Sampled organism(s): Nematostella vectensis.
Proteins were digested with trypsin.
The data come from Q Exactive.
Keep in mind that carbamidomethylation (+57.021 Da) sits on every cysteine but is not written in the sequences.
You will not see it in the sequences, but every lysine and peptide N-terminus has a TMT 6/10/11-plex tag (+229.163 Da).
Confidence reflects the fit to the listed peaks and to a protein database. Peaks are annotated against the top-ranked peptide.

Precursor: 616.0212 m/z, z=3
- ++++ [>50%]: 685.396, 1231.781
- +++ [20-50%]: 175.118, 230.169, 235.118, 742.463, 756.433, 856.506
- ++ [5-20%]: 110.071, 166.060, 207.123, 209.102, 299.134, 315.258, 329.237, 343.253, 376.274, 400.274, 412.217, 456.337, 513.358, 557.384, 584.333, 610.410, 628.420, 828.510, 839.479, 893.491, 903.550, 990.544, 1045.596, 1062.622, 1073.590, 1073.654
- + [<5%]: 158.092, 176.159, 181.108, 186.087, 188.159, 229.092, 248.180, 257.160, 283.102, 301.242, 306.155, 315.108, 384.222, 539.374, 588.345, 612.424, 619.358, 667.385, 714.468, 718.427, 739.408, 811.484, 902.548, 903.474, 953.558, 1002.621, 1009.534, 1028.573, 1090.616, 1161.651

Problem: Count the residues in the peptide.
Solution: The peptide has 15 residues.

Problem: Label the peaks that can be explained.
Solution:
- 110.07: immonium H
- 158.09: y1-NH3
- 175.12: y1
- 181.11: int(HA-CO)
- 186.09: int(AN)
- 207.12: int(PH-CO)
- 209.10: int(HA)
- 229.09: int(NN)
- 230.17: intact tag
- 235.12: int(PH)
- 257.16: y2-NH3
- 299.13: int(PSN)
- 306.16: int(PHA)
- 315.26: a1
- 343.25: b1
- 412.22: int(PSNI)
- 456.34: b2
- 539.37: b3-H2O
- 557.38: b3
- 588.35: y5
- 610.41: b4-H2O
- 628.42: b4
- 667.39: y6-H2O
- 685.40: y6
- 714.47: a5
- 739.41: y7-NH3
- 742.46: b5
- 756.43: y7
- 828.51: a6
- 839.48: b6-NH3
- 856.51: b6
- 893.49: y8
- 953.56: b7
- 990.54: y9
- 1062.62: a8
- 1073.59: b8-NH3
- 1090.62: b8
- 1161.65: b9

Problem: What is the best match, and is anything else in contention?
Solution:
1. ILTANNPHAPSNIVR | 0.99

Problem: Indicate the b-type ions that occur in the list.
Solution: b1, b2, b3, b4, b5, b6, b7, b8 and b9.

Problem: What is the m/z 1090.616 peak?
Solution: m/z 1090.616 corresponds to b8, i.e. the first 8 residues (ILTANNPH), charge 1+.